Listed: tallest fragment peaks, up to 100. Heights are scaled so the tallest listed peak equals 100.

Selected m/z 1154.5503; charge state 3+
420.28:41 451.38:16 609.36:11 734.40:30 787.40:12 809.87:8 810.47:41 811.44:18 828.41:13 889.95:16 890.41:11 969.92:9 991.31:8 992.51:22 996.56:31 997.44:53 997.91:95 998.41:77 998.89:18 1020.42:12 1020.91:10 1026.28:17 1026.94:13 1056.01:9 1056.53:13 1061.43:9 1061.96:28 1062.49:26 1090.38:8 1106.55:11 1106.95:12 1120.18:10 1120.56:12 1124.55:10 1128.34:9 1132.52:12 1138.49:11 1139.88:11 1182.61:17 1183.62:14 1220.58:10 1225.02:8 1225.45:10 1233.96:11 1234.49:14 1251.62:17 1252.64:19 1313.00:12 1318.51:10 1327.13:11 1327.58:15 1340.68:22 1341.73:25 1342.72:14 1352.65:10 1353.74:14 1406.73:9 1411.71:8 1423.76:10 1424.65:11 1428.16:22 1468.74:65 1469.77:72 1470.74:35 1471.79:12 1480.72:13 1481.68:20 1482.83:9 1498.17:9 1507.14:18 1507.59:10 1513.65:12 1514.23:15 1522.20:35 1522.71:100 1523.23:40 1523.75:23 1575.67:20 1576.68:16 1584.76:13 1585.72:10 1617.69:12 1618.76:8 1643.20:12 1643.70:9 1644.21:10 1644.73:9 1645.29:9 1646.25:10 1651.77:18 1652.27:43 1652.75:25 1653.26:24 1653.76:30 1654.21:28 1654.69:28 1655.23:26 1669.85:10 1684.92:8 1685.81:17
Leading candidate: (tmtpro)-N(deam)GSTYYFLTAGHC(cam)TDGAGTWWSNSAK(tmtpro) (good)
Modified residues: a TMTpro tag on the N-terminus, deamidation on N1, carbamidomethylation on C13 and a TMTpro tag on K26
Chemical formula: C142[13C]14H223N35[15N]4O48S
Calculated mass: 3460.6280 Da
Share of listed intensity explained: 32%
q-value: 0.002
From protein: Serine protease (KY5_1625c, A0A291Q580)
Neutral mass: 3460.629 Da
Residues the ladder does not order: G2-Y5, Y6-F7, H12-C13, T14-D15, G18-T19, S22-N23, S24-A25
Ions assigned: 420.28: b1; 451.38: y1; 609.36: y3; 810.47: y5; 811.44: y5 M+1; 828.41: b5; 996.56: y6; 997.91: b15++; 1061.96: b17++; 1120.56: b7-H2O; 1138.49: b7; 1182.61: y7; 1183.62: y7 M+1; 1251.62: b8; 1340.68: y9; 1352.65: b9; 1406.73: b10-NH3; 1411.71: y10; 1423.76: b10; 1424.65: b10 M+1; 1468.74: y11; 1469.77: y11 M+1; 1480.72: b11; 1522.20: y25++; 1684.92: y13

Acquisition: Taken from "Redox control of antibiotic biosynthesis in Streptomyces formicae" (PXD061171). Material from Streptomyces formicae was analysed. Conditions of this sample: material: whole-cell biomass; medium: SFM agar; time: 5 days growth. Protein digestion was performed with trypsin. Mass spectrometer Orbitrap Eclipse, fragmentation CID. Fragment masses are of low resolution, good to about 0.5 m/z.